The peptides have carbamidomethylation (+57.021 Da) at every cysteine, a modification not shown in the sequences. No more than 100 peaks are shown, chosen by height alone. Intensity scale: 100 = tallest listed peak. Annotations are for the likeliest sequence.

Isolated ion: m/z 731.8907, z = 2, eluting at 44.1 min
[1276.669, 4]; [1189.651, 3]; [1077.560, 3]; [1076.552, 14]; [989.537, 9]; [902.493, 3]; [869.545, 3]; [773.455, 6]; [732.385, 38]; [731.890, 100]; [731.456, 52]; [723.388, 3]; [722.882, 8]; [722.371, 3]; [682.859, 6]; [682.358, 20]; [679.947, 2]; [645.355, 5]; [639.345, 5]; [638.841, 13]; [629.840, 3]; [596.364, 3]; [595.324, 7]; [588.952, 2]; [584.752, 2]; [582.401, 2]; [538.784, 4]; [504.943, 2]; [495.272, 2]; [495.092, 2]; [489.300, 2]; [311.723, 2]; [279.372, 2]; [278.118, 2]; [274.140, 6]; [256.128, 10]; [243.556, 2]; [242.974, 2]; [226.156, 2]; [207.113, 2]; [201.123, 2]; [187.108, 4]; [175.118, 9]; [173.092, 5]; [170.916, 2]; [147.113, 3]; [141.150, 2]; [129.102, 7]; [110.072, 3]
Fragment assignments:
m/z 175.12: y1
m/z 187.11: b2
m/z 201.12: int(SL)
m/z 256.13: b3-H2O
m/z 274.14: b3
m/z 495.27: y8^2
m/z 538.78: y9^2
m/z 595.32: y10^2
m/z 629.84: y11-H2O^2
m/z 638.84: y11^2
m/z 639.35: y11^2 M+1
m/z 645.36: y5
m/z 682.36: y12^2
m/z 682.86: y12^2 M+1
m/z 722.88: prec-H2O^2
m/z 723.39: prec-H2O^2 M+1
m/z 731.89: prec^2
m/z 732.39: prec^2 M+1
m/z 773.46: y6
m/z 902.49: y7
m/z 989.54: y8
m/z 1076.55: y9
m/z 1077.56: y9 M+1
m/z 1189.65: y10
m/z 1276.67: y11
Peptide: VSSLSSEKEVLER
Confidence: near certain, 99%
Also possible: -
Modified residues: none
Formula: C61H107N17O24
Precursor mass error: -0.4 ppm
Intensity explained: 72%
Cleavages seen: 9 of 12
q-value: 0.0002
Stretches of unproven order: E9-E12

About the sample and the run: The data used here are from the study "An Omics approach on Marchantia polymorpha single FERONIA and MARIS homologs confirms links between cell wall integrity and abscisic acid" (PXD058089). The analysed material came from Marchantia polymorpha. The sample: run type: fraction series; material: thallus with rhizoids; pooled conditions: Tak-1, Tak-2, Mpfer-1, Mpmri-1; extract: strong cation exchange fractionation; fraction: SCX fraction 7. The enzyme used for digestion was trypsin. Fragmentation: HCD; instrument: Q Exactive Plus.